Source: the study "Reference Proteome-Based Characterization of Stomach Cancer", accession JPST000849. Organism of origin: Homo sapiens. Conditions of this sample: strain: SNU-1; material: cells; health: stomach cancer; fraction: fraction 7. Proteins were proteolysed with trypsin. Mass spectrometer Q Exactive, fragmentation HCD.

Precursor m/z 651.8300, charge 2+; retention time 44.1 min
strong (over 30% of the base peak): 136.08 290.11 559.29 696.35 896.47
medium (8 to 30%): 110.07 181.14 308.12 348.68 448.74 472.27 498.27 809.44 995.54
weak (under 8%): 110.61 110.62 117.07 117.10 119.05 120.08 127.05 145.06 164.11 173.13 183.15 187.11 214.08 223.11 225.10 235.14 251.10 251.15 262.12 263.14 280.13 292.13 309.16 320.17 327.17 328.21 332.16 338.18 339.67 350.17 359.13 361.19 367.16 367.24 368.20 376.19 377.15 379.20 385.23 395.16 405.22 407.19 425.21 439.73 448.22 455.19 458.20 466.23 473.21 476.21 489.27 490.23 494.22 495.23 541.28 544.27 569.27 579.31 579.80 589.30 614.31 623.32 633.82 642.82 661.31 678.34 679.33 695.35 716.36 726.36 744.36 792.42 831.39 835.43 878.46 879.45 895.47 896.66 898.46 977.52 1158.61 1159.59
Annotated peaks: immonium H 110.07, a2 117.07, immonium F 120.08, b2-H2O 127.05, immonium Y 136.08, b2 145.06, y1-NH3 164.11, y1 181.14, int VS 187.11, int SY-CO 223.11, int HS 225.10, int YV-CO 235.14, int SY 251.10, int IH 251.15, int YV 263.14, a3 280.13, b3-H2O 290.11, int SGF 292.13, b3 308.12, int SIH-H2O 320.17, y2 328.21, int SYV-H2O 332.16, int SIH 338.18, y6-H2O++ 339.67, y6++ 348.68, int SYV 350.17, y3-NH3 368.20, a4 379.20, y3 385.23, y7++ 405.22, b4 407.19, int SIHS 425.21, y8-H2O++ 439.73, y8++ 448.74, a5 466.23, b5-H2O 476.21, y9-H2O++ 489.27, b5 494.22, y9++ 498.27, y5-H2O 541.28, y5 559.29, y10++ 579.80, b6-H2O 589.30, y11-H2O++ 614.31, y11++ 623.32, p-H2O++ 642.82, y6-H2O 678.34, y6-NH3 679.33, y6 696.35, b7-H2O 726.36, b7 744.36, y7-NH3 792.42, y7 809.44, y8-H2O 878.46, y8 896.47, y9-H2O 977.52, y9 995.54, y10 1158.61
Candidate: GSYVSIHSSGFR[+6.0201] [0.99]
Calculated mass: 1301.6460 Da
Explained intensity: 89%
Backbone bonds with an ion: 10 of 11
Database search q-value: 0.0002
Measured neutral mass: 1301.645 Da
Order not shown by the fragments: none